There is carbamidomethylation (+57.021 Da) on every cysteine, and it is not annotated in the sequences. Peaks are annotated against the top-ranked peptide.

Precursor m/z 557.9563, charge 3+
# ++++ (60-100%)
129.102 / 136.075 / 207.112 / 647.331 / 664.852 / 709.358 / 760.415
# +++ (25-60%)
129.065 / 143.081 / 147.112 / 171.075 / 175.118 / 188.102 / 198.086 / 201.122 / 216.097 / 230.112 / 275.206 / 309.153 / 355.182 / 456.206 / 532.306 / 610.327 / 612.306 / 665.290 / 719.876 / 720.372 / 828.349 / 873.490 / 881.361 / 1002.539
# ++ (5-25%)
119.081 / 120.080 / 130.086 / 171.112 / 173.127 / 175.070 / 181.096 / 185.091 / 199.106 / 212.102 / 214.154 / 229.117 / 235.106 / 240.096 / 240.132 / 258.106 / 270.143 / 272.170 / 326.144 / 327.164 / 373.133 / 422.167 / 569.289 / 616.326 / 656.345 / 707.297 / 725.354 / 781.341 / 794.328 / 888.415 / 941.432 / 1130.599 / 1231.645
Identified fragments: y1 at 147.112, y2 at 275.206, y4 at 532.306, y5 at 647.331, y6 at 760.415, y8 at 1002.539, y9 at 1130.599, y10 at 1231.645, y10 2+ at 616.326, y11 2+ at 664.852, b2 at 216.097, y1-H2O at 129.102, y1-NH3 at 130.086, y11-NH3 2+ at 656.345, y12-H2O 2+ at 719.876, y12-NH3 2+ at 720.372, b2-H2O at 198.086, b3-H2O at 326.144, b7-H2O at 781.341, a2 at 188.102, internal-TQP-H2O at 309.153, internal-TQP at 327.164, internal-DQE at 373.133, internal-PTQE at 456.206, internal-PTQEI at 569.289
Peptide matches:
#1 NTQPTQEIIDQEKK, probability 99%
Molecular formula: C70H118N20O27
Calculated monoisotopic mass: 1670.8475 Da
Precursor error: -0.3 ppm
Backbone bonds with an ion: 10 of 13
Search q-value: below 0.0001
Taxon: Sparus aurata
Looks chimeric with: SFSSGIDCDK, charge 2, m/z 558.24; its peaks: b2 at 235.106, y3 at 422.167, y6 at 707.297, y7 at 794.328, y8 at 881.361

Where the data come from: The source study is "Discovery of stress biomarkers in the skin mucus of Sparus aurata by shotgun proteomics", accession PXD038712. Organism of origin: Sparus aurata. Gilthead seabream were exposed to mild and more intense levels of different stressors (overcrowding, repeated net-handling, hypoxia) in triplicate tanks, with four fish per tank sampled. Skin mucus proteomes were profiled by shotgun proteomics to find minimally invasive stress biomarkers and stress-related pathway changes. Sample details: material: skin mucus; treatment: repeated net-handling. The digest was prepared with trypsin. Instrument: Q Exactive.